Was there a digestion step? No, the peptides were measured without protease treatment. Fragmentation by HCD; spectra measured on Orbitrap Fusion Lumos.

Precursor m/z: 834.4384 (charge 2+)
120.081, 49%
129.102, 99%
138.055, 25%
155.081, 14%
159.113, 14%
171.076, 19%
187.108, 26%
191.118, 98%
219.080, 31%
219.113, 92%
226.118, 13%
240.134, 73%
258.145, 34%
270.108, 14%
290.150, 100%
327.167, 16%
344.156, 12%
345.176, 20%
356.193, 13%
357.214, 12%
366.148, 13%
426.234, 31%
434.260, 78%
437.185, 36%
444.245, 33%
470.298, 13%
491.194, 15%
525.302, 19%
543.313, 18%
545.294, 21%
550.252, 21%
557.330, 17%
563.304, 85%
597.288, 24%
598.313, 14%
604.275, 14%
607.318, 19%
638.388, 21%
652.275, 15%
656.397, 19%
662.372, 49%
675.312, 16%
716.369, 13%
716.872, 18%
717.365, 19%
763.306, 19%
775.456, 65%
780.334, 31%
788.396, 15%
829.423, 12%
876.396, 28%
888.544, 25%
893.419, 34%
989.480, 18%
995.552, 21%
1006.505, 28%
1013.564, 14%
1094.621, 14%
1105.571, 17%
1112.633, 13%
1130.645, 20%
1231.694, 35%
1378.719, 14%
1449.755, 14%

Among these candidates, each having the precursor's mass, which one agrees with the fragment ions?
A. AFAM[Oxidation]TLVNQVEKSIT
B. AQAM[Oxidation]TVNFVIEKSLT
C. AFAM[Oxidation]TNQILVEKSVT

C
Ion matches (b and y): 7 for A, 0 for B and 16 for C.

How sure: 0.99
Marked peaks: imm(F) at 120.08, SV-CO internal at 159.11, SV internal at 187.11, a2+ at 191.12, AM[Oxidation] internal at 219.08, b2+ at 219.11, EK-H2O internal at 240.13, EK internal at 258.15, b3+ at 290.15, EKS-H2O internal at 327.17, TNQ internal at 344.16, EKS internal at 345.18, NQI internal at 356.19, VEK internal at 357.21, FAM[Oxidation] internal at 366.15, y4+ at 434.26, b4+ at 437.19, VEKS internal at 444.25, LVEK internal at 470.30, M[Oxidation]TNQ internal at 491.19, y5-H2O+ at 545.29, y5+ at 563.30, b6+ at 652.28, y6+ at 662.37, b13-H2O++ at 716.37, b13-H2O++ iso1 at 716.87, b7-NH3+ at 763.31, y7+ at 775.46, b7+ at 780.33, b8-CH4SO+ at 829.42, b8-NH3+ at 876.40, y8+ at 888.54, b8+ at 893.42, b9-NH3+ at 989.48, b9+ at 1006.51, b10+ at 1105.57, y10-H2O+ at 1112.63, y10+ at 1130.65, y11+ at 1231.69, y12+ at 1378.72